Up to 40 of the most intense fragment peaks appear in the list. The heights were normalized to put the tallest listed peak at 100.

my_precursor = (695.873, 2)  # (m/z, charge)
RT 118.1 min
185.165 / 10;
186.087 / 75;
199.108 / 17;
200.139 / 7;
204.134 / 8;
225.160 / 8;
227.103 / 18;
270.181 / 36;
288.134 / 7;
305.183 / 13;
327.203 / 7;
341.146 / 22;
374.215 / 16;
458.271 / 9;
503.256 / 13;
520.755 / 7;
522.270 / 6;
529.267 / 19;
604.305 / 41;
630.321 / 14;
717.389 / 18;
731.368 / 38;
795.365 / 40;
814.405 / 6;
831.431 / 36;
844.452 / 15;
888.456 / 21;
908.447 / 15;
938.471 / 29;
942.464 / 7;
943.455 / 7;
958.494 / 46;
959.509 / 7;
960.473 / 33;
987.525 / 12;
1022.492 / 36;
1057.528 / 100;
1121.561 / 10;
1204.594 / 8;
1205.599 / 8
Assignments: 522.270: y4; 795.365: y7 +TGD; 908.447: y8 +I; 1022.492: y9 +N; 1121.561: y10 +V; 270.181: b3 +GVL; 458.271: y4-CH4SO; 630.321: y6-CH4SO; 731.368: y7-CH4SO; 844.452: y8-CH4SO; 958.494: y9-CH4SO
Best hit: GVLVNITGDVTM(+15.99)R
Posterior probability: 0.90
PTMs: oxidation on M12; Molecular formula: C58H103N17O20S; Theoretical neutral mass: 1389.7286 Da; Intensity explained: 31%; Bonds covered: 5 of 12; Protein match: Cell division protein FtsZ (ftsZ, Q8KGD8); Protein positions: 266-278; Taxon: Chlorobaculum tepidum

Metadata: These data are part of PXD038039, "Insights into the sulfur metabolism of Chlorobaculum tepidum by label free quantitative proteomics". The sample derives from Chlorobaculum tepidum TLS. Sample conditions: material: whole cell lysate; time: 40 hours post incubation. For digestion, trypsin was used. Fragmentation used: HCD.